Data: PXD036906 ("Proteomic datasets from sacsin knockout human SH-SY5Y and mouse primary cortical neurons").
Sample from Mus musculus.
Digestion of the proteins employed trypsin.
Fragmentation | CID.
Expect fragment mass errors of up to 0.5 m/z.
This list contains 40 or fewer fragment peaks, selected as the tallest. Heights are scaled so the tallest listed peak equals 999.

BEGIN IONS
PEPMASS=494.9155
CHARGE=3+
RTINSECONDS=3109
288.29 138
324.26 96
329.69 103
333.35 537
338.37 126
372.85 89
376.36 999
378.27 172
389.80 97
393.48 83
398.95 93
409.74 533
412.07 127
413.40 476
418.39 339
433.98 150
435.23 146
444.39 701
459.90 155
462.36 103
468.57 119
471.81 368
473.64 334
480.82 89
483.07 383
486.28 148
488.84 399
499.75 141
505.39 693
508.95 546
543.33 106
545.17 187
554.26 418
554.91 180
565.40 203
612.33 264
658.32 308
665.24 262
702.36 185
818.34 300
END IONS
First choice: (tmt)-VDVDC(cam)C(cam)EK(tmt) (confidence 99%)
PTMs: a TMT 6/10/11-plex tag on the N-terminus, carbamidomethylation on C5, carbamidomethylation on C6 and a TMT 6/10/11-plex tag on K8
Formula: C55[13C]8H105N13[15N]2O21S2
Monoisotopic mass: 1481.7260 Da
Matched intensity: 51%
Species: Mus musculus
Order taken from the database: V1-D2
Peaks accounted for:
  376.36 y1
  444.39 b2
  505.39 y2
  333.35 y3(2+)
  409.74 b5(2+)
  413.40 y4(2+)
  554.26 b7(2+)
  658.32 b4
  818.34 b5
  665.24 y3
  543.33 b3
  329.69 b4(2+)
  480.82 b6-H2O(2+)